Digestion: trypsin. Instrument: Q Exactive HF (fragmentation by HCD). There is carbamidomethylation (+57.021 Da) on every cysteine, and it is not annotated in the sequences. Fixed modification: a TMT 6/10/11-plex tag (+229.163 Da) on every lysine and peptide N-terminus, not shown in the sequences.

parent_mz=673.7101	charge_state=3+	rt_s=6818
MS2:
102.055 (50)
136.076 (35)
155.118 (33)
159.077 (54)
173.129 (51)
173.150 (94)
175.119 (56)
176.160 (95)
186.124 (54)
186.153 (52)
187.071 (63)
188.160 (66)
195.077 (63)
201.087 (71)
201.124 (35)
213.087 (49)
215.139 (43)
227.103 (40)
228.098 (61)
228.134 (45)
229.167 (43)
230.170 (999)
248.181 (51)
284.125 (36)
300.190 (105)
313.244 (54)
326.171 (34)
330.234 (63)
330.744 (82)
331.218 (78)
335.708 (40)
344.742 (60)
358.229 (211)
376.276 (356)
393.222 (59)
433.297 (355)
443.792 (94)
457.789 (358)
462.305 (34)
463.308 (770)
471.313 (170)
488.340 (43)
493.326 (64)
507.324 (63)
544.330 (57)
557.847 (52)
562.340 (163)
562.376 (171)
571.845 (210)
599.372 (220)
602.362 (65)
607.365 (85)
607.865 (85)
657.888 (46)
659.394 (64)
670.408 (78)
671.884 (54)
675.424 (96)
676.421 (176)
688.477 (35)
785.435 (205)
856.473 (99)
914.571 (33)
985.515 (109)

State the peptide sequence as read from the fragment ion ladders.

The neutral mass calculated from the precursor m/z 673.7101 and charge 3+ is 2018.108 Da.

y series, C-terminal residue first, counted from water plus a proton (19.018):
y1 376.276: +357.258 = K(+229.16)
y2 463.308: +87.032 = S
y3 562.376: +99.068 = V
y4 676.421: +114.045 = N
How far from the last y ion to MH+? 1342.69 = residues not identified by this step

b series | from N-terminus | start H+ (1.007):
b1 358.229: +357.222 = Q with the terminal +229.16
b2 471.313: +113.084 = L/I
b3 599.372: +128.059 = Q
b4 670.408: +71.036 = A
b5 785.435: +115.027 = D
b6 856.473: +71.038 = A
b7 985.515: +129.042 = E

Between the cleavages of b 985.515 and y 676.421, by the precursor mass: 358.19 = residues not identified by this step

Together the steps give QLQADAE<358.19>NVSK, with each open stretch written as its mass. Any L could be I.

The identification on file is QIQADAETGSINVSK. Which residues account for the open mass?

358.19 = TGSI (calculated 358.185)
The whole peptide comes to 2018.105 Da, against 2018.108 measured.

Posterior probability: 99%
Assigned peaks: 102.055 Imm-E, 230.170 whole tag, 330.234 a1, 358.229 b1, 376.276 y1, 463.308 y2, 471.313 b2, 562.376 y3, 599.372 b3, 659.394 y4-17, 670.408 b4, 676.421 y4, 785.435 b5, 856.473 b6, 985.515 b7